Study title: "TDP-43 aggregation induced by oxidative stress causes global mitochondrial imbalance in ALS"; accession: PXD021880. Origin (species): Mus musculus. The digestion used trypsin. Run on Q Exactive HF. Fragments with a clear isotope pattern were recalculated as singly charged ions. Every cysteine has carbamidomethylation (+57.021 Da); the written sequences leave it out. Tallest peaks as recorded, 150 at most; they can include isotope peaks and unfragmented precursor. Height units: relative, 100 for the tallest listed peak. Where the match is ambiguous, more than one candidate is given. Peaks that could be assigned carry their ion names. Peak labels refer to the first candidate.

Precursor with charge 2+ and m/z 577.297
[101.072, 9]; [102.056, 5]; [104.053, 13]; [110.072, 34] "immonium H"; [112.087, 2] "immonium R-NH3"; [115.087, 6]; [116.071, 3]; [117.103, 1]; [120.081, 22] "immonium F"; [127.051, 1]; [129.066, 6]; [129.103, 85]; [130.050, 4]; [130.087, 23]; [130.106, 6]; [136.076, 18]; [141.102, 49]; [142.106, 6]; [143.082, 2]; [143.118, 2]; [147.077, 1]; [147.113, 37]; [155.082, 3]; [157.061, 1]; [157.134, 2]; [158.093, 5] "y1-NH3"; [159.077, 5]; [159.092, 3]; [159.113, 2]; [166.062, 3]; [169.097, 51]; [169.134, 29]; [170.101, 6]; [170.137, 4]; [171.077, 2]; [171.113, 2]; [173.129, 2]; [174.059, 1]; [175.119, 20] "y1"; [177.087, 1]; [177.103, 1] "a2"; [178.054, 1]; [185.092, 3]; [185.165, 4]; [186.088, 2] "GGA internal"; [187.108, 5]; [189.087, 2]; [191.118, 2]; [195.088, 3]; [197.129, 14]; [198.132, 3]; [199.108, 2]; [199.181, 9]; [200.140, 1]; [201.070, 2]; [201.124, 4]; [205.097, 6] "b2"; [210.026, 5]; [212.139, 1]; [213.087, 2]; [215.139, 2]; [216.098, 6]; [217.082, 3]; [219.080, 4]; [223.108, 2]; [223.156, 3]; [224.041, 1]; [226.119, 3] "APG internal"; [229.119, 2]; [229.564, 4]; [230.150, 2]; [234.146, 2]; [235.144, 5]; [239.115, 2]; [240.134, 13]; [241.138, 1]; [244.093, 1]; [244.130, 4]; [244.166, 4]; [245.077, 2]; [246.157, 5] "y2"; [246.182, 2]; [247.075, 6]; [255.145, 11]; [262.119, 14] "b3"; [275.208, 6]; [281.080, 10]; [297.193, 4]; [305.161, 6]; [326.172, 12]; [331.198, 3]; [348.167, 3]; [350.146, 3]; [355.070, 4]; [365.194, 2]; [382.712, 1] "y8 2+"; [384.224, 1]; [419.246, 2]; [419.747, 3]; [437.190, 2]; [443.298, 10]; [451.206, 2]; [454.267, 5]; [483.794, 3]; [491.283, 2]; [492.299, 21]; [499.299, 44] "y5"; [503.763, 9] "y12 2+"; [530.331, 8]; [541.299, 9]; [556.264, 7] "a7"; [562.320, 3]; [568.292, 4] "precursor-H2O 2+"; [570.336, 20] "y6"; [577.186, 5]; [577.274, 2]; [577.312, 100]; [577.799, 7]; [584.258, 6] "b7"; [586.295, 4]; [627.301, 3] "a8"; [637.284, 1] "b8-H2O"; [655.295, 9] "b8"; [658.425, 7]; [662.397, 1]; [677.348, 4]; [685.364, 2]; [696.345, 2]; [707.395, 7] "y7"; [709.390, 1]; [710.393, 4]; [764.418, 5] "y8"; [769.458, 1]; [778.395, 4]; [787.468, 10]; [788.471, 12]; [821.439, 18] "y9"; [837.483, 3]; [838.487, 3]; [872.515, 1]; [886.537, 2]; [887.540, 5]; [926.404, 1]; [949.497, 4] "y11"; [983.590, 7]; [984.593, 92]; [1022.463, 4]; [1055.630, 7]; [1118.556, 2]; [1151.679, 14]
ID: FGGAGGHAPGVAR (very strong, 99%)
Chemical formula: C50H76N18O14
Monoisotopic mass: 1152.5788 Da
Explained intensity: 21%
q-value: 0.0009
From protein: Heterogeneous nuclear ribonucleoprotein M (Hnrnpm, Q9D0E1)
Position in protein: 637-649
Neutral mass: 1152.579 Da